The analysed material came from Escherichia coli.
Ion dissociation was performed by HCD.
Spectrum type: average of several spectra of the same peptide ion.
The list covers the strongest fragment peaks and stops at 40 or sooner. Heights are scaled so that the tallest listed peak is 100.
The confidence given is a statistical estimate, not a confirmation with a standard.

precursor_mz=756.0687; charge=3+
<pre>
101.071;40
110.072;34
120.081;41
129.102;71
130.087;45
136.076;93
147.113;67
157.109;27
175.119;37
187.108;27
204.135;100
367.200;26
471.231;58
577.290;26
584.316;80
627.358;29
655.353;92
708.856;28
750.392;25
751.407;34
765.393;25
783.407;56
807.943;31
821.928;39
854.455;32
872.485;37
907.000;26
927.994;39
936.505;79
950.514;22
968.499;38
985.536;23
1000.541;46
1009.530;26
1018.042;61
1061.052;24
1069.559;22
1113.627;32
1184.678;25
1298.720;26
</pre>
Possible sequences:
* RQGELAQANNALQLLLGSYGK + a sodium ion in place of a proton (+21.982 Da) (site open) - very strong, 99%
Source protein: Cation efflux system protein CusC (cusC, P77211); Location: 231-251; Species: Escherichia coli
Annotation: 101.071 imm. Q, 136.076 imm. Y, 471.231 b4, 577.290 b11 2+, 584.316 b5, 627.358 a6, 655.353 b6, 750.392 precursor-NH3 3+, 765.393 b7-H2O, 783.407 b7, 854.455 b8, 872.485 y8, 968.499 b9, 1000.541 y9, 1113.627 y10, 1184.678 y11, 1298.720 y12